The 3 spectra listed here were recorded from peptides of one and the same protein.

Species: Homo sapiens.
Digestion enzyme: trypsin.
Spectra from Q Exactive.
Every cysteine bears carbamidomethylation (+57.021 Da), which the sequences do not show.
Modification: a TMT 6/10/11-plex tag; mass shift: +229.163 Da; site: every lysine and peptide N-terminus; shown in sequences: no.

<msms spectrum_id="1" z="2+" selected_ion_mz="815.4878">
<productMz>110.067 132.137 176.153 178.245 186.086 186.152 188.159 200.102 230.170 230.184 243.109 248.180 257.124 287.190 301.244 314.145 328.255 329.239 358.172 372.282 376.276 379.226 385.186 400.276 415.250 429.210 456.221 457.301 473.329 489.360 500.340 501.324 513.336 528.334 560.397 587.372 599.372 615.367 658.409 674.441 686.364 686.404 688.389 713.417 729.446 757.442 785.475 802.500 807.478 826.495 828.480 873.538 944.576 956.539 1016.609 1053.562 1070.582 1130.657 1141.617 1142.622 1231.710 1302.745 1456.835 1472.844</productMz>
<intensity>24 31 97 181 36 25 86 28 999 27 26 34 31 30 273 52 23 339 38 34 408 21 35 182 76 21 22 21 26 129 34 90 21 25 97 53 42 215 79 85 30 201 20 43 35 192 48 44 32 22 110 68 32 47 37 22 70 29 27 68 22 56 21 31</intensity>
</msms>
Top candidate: VATNAAAQNAIK (0.99)
Ions assigned: int(NA) 186.086; int(AQ) 200.102; tag ion 230.170; int(QN) 243.109; int(NAA) 257.124; a1 301.244; int(AQN) 314.145; b1 329.239; int(ATNA) 358.172; a2 372.282; y1 376.276; int(AAQN) 385.186; b2 400.276; a3 473.329; y2 489.360; b3 501.324; y3 560.397; a4 587.372; b4 615.367; a5 658.409; y4 674.441; b5 686.404; a6 729.446; b6 757.442; y5-NH3 785.475; y5 802.500; b7 828.480; y6 873.538; y7 944.576; b8 956.539; b9-NH3 1053.562; b9 1070.582; b10 1141.617

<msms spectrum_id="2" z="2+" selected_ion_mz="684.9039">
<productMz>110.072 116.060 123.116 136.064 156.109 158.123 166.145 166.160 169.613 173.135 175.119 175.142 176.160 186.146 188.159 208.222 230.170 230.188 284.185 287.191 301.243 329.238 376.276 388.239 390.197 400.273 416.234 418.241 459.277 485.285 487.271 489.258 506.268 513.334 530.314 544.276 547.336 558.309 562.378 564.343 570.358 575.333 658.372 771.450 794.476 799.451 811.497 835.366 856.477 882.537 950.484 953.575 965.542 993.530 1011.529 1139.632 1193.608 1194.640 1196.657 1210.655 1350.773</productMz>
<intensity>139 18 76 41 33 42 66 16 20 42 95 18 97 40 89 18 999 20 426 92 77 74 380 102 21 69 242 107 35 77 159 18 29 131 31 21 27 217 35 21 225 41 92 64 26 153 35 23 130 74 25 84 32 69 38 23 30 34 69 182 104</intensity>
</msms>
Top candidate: GEAAQLGHK (0.99)
Ions assigned: immonium H 110.072; tag ion 230.170; b1 287.191; y1 376.276; a2 388.239; b2 416.234; a3 459.277; b3 487.271; y2 513.334; a4 530.314; b4 558.309; y3 570.358; y5-NH3 794.476; b6 799.451; y5 811.497; b7 856.477; y6 882.537; y7 953.575; a8 965.542; b8 993.530

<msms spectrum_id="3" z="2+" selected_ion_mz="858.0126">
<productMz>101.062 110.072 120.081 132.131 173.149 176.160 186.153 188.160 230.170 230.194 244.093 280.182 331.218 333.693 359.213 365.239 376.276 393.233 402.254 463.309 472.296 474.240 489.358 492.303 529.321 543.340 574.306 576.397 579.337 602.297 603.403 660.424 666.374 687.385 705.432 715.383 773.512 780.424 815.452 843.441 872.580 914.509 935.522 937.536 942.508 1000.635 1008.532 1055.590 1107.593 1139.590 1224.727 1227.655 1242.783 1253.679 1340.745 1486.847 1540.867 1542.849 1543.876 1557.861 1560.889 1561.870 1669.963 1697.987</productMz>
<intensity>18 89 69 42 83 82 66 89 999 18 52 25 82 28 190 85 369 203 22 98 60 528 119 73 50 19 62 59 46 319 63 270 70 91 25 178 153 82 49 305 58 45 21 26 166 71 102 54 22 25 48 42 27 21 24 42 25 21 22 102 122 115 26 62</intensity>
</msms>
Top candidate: EDQIQVIGNLK (0.99)
Ions assigned: tag ion 230.170; int(DQ) 244.093; a1 331.218; b1 359.213; y1 376.276; b2 474.240; y2 489.358; y7-NH3^2 492.303; a3 574.306; b3 602.297; y3 603.403; y4 660.424; a4 687.385; b4 715.383; y5 773.512; a5 815.452; b5 843.441; y6 872.580; a6 914.509; b6 942.508; y7 1000.635; b7 1055.590

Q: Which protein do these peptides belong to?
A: Talin-2 (TLN2, Q9Y4G6).